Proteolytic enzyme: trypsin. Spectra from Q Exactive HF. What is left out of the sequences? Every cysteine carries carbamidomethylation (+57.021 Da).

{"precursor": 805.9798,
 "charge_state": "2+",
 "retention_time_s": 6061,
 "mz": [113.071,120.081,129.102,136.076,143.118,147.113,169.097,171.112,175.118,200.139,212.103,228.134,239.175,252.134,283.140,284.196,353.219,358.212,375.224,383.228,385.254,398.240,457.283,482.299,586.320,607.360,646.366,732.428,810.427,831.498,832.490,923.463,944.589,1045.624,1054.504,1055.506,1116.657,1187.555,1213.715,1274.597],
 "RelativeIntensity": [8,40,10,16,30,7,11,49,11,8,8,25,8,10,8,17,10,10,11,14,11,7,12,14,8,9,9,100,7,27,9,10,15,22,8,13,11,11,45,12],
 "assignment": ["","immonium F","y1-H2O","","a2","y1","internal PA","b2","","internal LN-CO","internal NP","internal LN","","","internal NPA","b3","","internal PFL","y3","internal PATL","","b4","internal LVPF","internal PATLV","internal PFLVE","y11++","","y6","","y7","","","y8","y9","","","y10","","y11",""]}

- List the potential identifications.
  AVLNPATLVPFLVEK, confident